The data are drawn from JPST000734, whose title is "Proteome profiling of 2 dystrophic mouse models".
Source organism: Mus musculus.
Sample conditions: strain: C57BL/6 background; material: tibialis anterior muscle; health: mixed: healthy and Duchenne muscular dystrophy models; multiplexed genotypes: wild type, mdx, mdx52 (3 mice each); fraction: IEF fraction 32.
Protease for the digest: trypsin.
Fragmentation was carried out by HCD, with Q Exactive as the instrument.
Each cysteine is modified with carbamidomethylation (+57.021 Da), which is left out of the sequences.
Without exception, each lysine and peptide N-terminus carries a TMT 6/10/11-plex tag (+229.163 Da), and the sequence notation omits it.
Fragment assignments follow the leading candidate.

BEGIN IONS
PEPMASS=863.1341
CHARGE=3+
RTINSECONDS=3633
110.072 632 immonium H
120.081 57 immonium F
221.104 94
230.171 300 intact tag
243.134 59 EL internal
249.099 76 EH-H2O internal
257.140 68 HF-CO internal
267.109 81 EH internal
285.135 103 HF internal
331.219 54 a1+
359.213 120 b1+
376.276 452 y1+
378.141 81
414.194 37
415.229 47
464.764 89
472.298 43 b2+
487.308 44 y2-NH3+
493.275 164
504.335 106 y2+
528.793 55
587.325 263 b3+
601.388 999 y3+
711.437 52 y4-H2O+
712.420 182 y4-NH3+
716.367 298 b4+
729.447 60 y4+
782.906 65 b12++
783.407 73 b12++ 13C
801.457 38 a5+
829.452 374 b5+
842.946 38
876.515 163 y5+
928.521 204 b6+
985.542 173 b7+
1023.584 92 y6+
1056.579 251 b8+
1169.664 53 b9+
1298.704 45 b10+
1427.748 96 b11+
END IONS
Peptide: ELDELVGAIEEHFFQPQK
Confidence in the match: 0.99
Modifications: only the fixed ones
Molecular formula: C113[13C]8H185N25[15N]2O35
Bond coverage: 17 of 17
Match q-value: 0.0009
Species: Mus musculus
Order taken from the database: none